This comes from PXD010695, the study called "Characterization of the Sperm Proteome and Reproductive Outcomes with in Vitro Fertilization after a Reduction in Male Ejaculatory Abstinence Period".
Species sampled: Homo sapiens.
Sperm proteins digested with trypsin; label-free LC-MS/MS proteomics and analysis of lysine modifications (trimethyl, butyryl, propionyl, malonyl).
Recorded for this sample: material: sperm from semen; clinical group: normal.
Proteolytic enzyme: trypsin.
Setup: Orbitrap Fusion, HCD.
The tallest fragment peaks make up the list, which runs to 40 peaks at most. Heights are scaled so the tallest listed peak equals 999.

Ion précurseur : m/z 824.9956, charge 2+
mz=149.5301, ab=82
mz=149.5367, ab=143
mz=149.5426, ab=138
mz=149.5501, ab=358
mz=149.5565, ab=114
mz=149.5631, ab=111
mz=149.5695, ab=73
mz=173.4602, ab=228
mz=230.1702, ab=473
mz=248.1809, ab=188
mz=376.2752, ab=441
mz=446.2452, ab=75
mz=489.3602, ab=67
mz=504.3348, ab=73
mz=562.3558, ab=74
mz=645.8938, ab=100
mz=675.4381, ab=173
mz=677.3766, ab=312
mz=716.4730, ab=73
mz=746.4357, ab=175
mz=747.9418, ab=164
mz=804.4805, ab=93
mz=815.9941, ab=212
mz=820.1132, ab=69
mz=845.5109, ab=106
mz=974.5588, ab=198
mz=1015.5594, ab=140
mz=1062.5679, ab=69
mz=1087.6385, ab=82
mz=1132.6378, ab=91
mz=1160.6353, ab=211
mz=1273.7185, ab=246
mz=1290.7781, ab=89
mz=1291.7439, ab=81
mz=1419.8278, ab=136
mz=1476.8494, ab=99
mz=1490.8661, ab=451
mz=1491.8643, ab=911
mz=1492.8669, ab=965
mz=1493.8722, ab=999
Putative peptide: [+229.1629]-EK[+229.1629]EEWIK[+229.1629]
Conf.: 99%
PTMs: a TMT 6/10/11-plex tag on the N-terminus, a TMT 6/10/11-plex tag on K2 and a TMT 6/10/11-plex tag on K7
Formula: C68[13C]12H128N13[15N]3O20
Calculated monoisotopic mass: 1647.9804 Da
Error: -2.3 ppm
Share of listed intensity explained: 29%
Labelled peaks: cleaved tag (230.17), y1+ (376.28), y2+ (489.36), y6++ (645.89), y3+ (675.44), b2+ (716.47), y4+ (804.48), precursor-H2O++ (815.99), b3+ (845.51), b4+ (974.56), a5+ (1132.64), b5+ (1160.64), b6+ (1273.72), y6+ (1290.78)